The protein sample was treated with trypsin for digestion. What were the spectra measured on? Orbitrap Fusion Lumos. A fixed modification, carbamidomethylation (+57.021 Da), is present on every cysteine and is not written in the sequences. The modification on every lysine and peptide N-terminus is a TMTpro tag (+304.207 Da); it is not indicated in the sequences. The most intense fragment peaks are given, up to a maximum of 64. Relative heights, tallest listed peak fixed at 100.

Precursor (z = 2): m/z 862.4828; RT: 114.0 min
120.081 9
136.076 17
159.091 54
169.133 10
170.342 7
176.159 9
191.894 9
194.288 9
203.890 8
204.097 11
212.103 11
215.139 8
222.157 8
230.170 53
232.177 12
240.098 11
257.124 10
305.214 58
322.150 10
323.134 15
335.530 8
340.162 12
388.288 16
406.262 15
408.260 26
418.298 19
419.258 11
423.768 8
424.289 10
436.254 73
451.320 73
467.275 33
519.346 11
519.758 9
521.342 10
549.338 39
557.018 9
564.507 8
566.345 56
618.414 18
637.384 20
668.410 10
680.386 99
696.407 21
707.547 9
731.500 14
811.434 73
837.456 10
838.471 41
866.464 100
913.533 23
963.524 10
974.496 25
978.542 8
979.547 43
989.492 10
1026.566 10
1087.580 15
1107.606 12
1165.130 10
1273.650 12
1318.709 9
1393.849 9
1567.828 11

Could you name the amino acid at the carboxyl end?
K (lysine).

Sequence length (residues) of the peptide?
Residue count: 9.

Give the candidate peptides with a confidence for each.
{"MLFDYLADK": "near certain"}

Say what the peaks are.
451.320 y1, 566.345 y2, 637.384 y3, 913.533 y5, 436.254 b1, 549.338 b2, 696.407 b3, 811.434 b4, 974.496 b5, 1087.580 b6, 1273.650 b8, 408.260 a1, 521.342 a2, 668.410 a3, 120.081 imm. F, 136.076 imm. Y, 305.214 whole tag

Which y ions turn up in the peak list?
y1, y2, y3 and y5.

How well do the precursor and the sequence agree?
The calculated value is m/z 862.4829, and the resulting error is -0.1 ppm.